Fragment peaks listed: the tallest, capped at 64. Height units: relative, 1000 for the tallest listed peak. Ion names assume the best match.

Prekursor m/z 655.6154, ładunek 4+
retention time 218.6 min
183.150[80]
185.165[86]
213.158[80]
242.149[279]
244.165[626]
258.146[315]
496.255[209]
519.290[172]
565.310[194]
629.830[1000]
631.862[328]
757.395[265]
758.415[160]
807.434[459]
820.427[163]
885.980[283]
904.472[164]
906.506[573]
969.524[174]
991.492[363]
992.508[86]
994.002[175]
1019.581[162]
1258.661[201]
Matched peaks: 244.165 y2, 519.290 y4, 757.395 y6, 904.472 y7, 991.492 y8, 496.255 y8(2+), 1258.661 y11, 629.830 y11(2+), 258.146 b3, 565.310 b6, 807.434 b8, 906.506 b9, 1019.581 b10, 631.862 b12(2+), 758.415 b15(2+), 185.165 VI-28 internal, 213.158 VI internal, 242.149 GLA internal
Assignment: SGLAHVIEVLKDVPGISFTHFQPK - 0.90
Mods: none
Monoisotopic mass: 2618.4221 Da
Error: +4.0 ppm
Share of listed intensity explained: 85%
Bonds covered: 13 of 23
Protein: PhoH-like protein (ybeZ, Q88DN7)

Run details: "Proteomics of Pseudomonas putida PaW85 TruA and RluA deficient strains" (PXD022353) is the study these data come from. Sampled organism(s): Pseudomonas putida KT2440. Experimental condition: strain: PaW85 (KT2440 isogenic); material: whole cells; genotype: rluA deletion; medium: M9 glucose + casamino acids; time: mid-log phase. Digestion protease: trypsin. Instrument: LTQ Orbitrap XL.